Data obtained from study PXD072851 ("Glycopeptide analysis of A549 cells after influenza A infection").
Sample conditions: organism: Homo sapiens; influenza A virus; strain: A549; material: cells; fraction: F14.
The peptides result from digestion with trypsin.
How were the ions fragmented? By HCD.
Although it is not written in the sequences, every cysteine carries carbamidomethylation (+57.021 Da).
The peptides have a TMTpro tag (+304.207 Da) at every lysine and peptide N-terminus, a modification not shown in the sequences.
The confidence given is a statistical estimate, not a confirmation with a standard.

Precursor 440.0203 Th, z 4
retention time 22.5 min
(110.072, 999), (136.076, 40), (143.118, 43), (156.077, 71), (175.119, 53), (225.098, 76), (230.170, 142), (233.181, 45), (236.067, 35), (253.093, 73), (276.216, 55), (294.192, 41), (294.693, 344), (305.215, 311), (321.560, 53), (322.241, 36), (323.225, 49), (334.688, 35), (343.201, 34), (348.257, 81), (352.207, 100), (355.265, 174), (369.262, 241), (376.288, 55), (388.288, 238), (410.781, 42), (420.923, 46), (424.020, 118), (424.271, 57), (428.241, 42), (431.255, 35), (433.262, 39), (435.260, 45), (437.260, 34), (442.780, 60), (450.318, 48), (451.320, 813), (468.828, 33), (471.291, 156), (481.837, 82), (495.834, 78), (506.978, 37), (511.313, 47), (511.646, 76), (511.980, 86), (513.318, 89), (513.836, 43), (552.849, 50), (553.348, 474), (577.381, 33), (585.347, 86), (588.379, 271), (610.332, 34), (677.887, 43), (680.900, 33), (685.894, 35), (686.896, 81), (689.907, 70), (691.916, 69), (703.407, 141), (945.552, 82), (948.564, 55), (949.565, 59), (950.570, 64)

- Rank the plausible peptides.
  KM[+15.9949]GIDHK
ID confidence: firm, 99%

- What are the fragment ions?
  imm H (110.072), int(DH-CO) (225.098), int(DH) (253.093), y2++ (294.693), intact tag (305.215), y3-H2O++ (343.201), y3++ (352.207), b1++ (369.262), precursor-CH4SO++++ (424.020), precursor-CH4SO++++ iso1 (424.271), y5++ (437.260), b2++ (442.780), y1 (451.320), b3++ (471.291), b5++ (585.347), y2 (588.379), y3 (703.407)

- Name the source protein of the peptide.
  RNA-splicing ligase RtcB homolog (RTCB, Q9Y3I0, Homo sapiens), residues 245 to 251.